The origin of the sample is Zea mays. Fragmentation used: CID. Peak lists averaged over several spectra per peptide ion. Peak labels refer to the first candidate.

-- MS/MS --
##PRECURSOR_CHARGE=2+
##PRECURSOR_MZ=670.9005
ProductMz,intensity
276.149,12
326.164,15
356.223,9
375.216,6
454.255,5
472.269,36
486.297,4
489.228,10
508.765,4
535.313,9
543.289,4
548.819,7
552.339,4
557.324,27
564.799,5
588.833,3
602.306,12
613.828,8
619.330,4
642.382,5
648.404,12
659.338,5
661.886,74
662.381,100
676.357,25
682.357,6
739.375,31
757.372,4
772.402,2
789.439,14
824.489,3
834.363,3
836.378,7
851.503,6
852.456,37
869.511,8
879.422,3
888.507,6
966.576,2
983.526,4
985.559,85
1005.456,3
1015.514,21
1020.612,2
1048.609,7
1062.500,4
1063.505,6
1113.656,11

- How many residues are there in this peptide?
  It has 12 residues.

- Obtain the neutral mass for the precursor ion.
  Take the m/z, subtract 1.00728, multiply what remains by 2, and you get 1339.786 Da.

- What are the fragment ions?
  276.149 is y2, 375.216 is y3, 472.269 is y4, 619.330 is y5, 676.357 is y6, 789.439 is y7, 888.507 is y8, 985.559 is y9, 1113.656 is y10, 557.324 is y10 2+, 356.223 is b3, 552.339 is b5, 869.511 is b8, 966.576 is b9, 454.255 is y4-H2O, 602.306 is y5-NH3, 659.338 is y6-NH3, 772.402 is y7-NH3, 548.819 is y10-NH3 2+, 535.313 is b5-NH3, 648.404 is b6-NH3, 851.503 is b8-H2O, 1048.609 is b10-NH3, 588.833 is b11-H2O 2+, 661.886 is parent-H2O 2+, 662.381 is parent-NH3 2+, 326.164 is internal-PVE

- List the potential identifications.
  QVKPVIGFPVEK
Confidence in the match: firm, 99%
Competing matches: -

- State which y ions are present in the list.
  y2, y3, y4, y5, y6, y7, y8, y9 and y10.

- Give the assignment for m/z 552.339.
  The identity of the m/z 552.339 peak is b5: the first 5 residues (QVKPV), charge 1+.